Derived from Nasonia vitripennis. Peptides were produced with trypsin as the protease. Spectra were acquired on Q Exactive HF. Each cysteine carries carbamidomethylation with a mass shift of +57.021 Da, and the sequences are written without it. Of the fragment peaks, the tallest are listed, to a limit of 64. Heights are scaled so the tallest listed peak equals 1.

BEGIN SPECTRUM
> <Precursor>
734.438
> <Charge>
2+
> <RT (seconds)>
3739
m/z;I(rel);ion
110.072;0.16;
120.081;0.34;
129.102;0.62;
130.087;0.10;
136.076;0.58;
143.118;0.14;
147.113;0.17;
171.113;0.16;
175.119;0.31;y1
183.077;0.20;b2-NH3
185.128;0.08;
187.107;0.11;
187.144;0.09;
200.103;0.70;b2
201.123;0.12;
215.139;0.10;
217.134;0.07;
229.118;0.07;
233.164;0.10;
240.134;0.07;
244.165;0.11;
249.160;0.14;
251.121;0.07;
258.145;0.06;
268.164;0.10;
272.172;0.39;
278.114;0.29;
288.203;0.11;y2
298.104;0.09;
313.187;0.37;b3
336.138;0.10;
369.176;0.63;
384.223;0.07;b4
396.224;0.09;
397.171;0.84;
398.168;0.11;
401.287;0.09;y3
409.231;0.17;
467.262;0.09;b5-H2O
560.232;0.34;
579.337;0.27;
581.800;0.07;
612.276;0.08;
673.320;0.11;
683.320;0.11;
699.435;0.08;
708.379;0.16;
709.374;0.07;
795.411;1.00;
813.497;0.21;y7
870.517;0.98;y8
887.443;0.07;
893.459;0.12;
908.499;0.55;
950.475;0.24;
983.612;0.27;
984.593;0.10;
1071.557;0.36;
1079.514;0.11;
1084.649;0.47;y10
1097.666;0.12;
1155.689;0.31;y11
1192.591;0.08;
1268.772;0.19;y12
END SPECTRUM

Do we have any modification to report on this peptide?
No, nothing to report.

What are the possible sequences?
- AQLATIGGQQVLLR (confidence 99%)
Looks chimeric with: YNLEGPIAGNYMK/2 at m/z 735.36, with 147.113 (y1), 278.114 (b2), 683.320 (y6), 893.459 (y8), 950.475 (y9), 1079.514 (y10)